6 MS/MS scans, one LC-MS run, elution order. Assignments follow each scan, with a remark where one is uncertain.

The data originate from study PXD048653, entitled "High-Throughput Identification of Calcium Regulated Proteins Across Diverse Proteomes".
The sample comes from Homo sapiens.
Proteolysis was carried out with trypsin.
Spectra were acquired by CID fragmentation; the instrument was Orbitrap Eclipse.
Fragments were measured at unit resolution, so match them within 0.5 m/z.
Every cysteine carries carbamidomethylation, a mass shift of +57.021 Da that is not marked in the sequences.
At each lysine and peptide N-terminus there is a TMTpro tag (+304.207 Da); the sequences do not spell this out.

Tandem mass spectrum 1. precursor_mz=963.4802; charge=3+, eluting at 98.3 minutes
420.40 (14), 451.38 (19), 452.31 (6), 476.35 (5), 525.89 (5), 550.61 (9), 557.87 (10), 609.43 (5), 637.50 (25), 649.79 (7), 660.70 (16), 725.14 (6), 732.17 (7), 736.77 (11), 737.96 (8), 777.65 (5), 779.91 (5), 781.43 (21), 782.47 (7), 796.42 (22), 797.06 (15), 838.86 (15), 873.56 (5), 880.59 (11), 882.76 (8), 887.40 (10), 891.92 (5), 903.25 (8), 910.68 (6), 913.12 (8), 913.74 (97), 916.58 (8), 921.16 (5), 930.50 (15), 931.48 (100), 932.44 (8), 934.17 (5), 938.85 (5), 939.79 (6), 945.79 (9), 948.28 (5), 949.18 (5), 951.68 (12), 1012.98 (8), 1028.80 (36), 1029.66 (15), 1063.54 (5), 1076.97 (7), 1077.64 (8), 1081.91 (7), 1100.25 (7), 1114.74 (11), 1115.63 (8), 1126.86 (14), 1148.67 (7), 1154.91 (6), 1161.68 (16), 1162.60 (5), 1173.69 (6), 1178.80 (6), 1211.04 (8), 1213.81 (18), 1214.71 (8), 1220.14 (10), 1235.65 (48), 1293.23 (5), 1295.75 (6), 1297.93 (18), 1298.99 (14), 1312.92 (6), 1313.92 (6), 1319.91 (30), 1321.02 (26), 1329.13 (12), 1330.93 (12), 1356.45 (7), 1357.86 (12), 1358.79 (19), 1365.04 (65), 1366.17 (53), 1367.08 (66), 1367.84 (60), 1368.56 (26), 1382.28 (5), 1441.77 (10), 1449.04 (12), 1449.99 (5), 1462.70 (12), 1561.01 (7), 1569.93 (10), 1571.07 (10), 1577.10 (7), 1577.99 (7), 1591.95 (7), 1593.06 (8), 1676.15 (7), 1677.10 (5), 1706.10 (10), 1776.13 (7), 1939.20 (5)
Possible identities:
1. DGSCGVAYVVQEPGDYEVSVK, carrying a sodium ion in place of a proton (+21.982 Da) at an undetermined site | probable, 90%
Fragment assignments:
  1028.80 y6
  637.50 y3
  796.42 b12 2+
  781.43 b5
  451.38 y1
  1297.93 y9
  1213.81 b9
  1029.66 y6 iso1
  838.86 y12 2+
  420.40 b1
  1298.99 y9 iso1
  1126.86 b18 2+
  1449.04 y10
  951.68 b7
  736.77 y4
  1114.74 b8
  880.59 b6
  550.61 y2
  1115.63 b8 iso1
  1593.06 b12 iso1
  1214.71 b9 iso1
  1591.95 b12
  1577.10 y11
  782.47 b5 iso1
  1676.15 y12
  1577.99 y11 iso1
  1312.92 b10
  452.31 y1 iso1
  725.14 y10 2+
  1313.92 b10 iso1
  1449.99 y10 iso1
  873.56 b14 2+
  1677.10 y12 iso1

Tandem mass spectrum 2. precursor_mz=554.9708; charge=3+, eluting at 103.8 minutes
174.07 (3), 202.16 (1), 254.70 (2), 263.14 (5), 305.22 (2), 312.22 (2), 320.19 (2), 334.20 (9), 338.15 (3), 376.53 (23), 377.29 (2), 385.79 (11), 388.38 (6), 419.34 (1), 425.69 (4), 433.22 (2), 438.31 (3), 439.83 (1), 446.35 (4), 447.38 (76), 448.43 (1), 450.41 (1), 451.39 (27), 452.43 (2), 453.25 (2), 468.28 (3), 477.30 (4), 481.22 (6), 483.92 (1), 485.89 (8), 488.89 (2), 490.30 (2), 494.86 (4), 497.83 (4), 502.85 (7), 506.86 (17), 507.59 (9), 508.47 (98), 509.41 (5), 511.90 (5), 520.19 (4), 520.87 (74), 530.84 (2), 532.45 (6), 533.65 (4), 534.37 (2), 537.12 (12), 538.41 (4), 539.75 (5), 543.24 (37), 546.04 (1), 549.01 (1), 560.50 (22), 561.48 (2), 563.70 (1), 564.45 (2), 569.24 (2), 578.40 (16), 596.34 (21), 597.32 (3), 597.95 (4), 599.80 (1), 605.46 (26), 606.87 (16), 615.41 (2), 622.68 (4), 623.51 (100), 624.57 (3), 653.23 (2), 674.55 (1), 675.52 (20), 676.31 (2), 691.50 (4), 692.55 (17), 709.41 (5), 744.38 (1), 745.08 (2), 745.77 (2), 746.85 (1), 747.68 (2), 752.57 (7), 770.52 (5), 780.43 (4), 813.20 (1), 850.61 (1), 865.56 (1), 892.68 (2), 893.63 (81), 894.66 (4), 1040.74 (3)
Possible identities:
1. AAIDW(diox)FDGK | probable, 90%
Fragment assignments:
  623.51 y3
  508.47 y2
  893.63 b5
  447.38 b2 or b5 2+
  520.87 b6 2+
  451.39 y1
  605.46 y3-H2O
  560.50 b3
  675.52 b4
  578.40 b7 2+
  606.87 b8 2+
  385.79 y4 2+
  485.89 y5-H2O 2+
  752.57 y4-H2O
  532.45 a3
  509.41 y2 iso1
  511.90 b6-H2O 2+
  770.52 y4
  494.86 y5 2+
  894.66 b5 iso1
  597.95 b8-H2O 2+
  624.57 y3 iso1
  1040.74 b6
  438.31 b5-H2O 2+
  561.48 b3 iso1
  452.43 y1 iso1

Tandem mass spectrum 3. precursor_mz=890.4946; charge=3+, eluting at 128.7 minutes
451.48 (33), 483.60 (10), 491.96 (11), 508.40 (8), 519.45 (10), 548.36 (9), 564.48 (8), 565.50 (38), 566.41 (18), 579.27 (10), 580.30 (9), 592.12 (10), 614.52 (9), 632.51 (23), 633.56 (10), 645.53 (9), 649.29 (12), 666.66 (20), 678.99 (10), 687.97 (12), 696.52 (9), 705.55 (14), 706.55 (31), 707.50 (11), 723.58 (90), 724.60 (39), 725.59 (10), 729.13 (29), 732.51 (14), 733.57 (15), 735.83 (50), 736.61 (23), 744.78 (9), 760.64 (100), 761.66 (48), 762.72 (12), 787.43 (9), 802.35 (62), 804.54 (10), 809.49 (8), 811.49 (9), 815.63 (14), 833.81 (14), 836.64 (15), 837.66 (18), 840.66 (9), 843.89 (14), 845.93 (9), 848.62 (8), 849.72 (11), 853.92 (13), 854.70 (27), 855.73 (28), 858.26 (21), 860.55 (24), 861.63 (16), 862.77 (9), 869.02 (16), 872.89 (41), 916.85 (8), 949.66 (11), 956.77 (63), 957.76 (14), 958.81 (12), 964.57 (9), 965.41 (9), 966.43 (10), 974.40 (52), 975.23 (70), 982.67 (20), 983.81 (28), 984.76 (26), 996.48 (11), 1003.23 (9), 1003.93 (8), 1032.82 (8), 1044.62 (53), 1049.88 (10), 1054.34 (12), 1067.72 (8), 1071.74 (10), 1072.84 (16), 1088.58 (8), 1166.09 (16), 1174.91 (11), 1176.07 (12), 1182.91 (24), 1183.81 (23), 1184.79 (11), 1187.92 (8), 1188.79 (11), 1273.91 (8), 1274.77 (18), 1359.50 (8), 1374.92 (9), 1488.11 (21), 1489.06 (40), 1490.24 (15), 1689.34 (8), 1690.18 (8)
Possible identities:
1. LTLQPVDN(deam)STISLQMGTNK | likely, 70%
2. LTLQ(deam)PVDNSTISLQMGTNK | unlikely, 25%
Positional isomers that this scan does not fully resolve.
Fragment assignments, assuming the first:
  760.64 b4
  723.58 y4
  956.77 b6
  974.40 b15 2+
  735.83 b11-H2O 2+
  761.66 b4 iso1
  724.60 y4 iso1
  565.50 y2
  451.48 y1
  706.55 y4-NH3
  854.70 y5
  1182.91 y8
  632.51 b3
  666.66 y3
  982.67 y6
  566.41 y2 iso1
  836.64 y5-H2O
  705.55 y4-H2O
  957.76 b6 iso1
  687.97 b10 2+
  491.96 y6 2+
  707.50 y4-NH3 iso1
  678.99 b10-H2O 2+
  592.12 y8 2+
  633.56 b3 iso1
  1071.74 b7
  519.45 b2
  614.52 b3-H2O
  840.66 b5-NH3
  744.78 b11 2+
  1374.92 b10
  848.62 y13-H2O 2+
  1273.91 b9

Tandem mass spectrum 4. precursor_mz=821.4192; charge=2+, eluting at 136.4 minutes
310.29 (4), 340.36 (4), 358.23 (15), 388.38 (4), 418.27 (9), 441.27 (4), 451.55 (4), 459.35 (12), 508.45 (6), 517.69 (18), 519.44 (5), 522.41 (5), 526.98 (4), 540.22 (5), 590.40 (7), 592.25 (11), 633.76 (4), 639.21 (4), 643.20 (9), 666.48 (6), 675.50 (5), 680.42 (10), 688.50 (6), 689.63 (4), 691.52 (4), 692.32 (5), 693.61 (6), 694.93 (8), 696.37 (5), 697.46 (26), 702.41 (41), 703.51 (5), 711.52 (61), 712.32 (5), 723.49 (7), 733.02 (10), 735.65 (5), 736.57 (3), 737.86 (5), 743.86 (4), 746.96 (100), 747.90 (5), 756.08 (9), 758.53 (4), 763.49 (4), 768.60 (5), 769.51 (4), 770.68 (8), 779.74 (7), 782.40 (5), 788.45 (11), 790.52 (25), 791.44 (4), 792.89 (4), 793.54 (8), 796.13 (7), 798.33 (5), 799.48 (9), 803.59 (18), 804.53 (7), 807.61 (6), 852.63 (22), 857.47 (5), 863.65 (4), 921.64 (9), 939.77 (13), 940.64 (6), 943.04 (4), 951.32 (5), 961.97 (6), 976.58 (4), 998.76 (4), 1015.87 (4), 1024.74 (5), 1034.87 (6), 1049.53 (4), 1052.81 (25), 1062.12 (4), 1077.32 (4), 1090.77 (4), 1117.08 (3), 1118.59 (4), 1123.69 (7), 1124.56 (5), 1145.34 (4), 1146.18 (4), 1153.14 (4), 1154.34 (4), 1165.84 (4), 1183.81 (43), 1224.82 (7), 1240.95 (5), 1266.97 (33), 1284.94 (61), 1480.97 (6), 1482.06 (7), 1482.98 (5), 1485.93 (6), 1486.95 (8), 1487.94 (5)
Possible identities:
1. LTFGESLMTHAM | confident, 99%
Fragment assignments:
  746.96 b11 2+
  1284.94 b9
  711.52 b10 2+
  1183.81 b8
  1266.97 b9-H2O
  1052.81 b7
  790.52 y7
  852.63 b5
  358.23 y3
  939.77 b6
  459.35 y4
  921.64 b6-H2O
  418.27 b1
  1224.82 y11
  1123.69 y10
  723.49 b4
  590.40 y5
  1034.87 b7-H2O
  940.64 b6 iso1
  666.48 b3
  519.44 b2
  1124.56 y10 iso1
  1165.84 b8-H2O
  340.36 y3-H2O
  976.58 y9
  791.44 y7 iso1

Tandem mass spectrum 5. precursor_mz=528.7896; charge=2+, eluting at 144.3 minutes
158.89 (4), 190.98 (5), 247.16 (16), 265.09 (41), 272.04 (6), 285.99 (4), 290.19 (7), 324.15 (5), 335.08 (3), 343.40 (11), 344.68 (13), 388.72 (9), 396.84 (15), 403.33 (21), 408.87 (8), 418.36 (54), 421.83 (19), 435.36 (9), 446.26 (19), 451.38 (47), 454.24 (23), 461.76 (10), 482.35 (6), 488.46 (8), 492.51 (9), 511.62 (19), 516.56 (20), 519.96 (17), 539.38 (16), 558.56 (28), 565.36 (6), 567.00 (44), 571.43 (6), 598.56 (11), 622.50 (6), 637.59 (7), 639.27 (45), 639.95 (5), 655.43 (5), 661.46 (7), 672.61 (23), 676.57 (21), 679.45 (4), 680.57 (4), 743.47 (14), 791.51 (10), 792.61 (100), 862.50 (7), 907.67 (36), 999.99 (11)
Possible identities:
1. IFGGLDM | confident, 99%
Fragment assignments:
  792.61 b5
  418.36 b1
  639.27 y6
  265.09 y2
  907.67 b6
  519.96 precursor-H2O 2+
  247.16 y2-H2O
  435.36 y4
  492.51 y5
  661.46 b4-H2O
  622.50 b3
  565.36 b2
  679.45 b4

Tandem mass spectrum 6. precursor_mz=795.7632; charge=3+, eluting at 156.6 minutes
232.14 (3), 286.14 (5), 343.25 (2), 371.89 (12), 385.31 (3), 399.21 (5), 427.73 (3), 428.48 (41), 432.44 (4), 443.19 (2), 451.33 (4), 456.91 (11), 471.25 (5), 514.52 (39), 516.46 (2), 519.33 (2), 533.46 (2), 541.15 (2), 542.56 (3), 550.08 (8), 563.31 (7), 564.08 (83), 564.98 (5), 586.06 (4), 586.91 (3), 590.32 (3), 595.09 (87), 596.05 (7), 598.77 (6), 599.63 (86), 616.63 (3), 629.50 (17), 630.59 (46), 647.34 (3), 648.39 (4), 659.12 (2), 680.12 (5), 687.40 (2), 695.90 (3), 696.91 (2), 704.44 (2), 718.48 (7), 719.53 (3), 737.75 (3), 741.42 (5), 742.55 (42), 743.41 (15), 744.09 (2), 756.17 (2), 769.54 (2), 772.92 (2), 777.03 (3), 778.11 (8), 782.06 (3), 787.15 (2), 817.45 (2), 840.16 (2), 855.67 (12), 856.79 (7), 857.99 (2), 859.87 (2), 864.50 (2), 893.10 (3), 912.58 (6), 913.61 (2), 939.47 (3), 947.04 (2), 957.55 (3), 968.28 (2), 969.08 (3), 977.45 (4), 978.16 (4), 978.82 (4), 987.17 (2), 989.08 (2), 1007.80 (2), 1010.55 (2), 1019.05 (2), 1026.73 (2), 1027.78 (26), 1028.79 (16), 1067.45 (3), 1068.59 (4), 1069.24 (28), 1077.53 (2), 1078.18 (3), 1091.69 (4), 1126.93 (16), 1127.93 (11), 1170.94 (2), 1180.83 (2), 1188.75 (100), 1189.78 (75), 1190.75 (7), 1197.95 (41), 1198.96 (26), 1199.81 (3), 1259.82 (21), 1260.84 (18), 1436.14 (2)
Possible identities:
1. PGGLLLGDVAPN(-nh3)FEANTTVGR | likely, 65%
Fragment assignments:
  1188.75 y11
  595.09 y11 2+
  599.63 b10 2+
  564.08 b9 2+
  1189.78 y11 iso1
  630.59 y12 2+
  742.55 b5
  428.48 b6 2+
  1197.95 b10
  514.52 b8 2+
  1027.78 b8
  1198.96 b10 iso1
  1259.82 y12
  1260.84 y12 iso1
  629.50 b4 or y6-H2O
  1126.93 b9
  1028.79 b8 iso1
  743.41 b5 iso1
  371.89 b5 2+
  855.67 b6
  456.91 b7 2+
  1127.93 b9 iso1
  856.79 b6 iso1
  718.48 y7
  680.12 y13 2+
  1091.69 y10
  432.44 y4
  737.75 y14 2+
  719.53 y7 iso1
  533.46 y5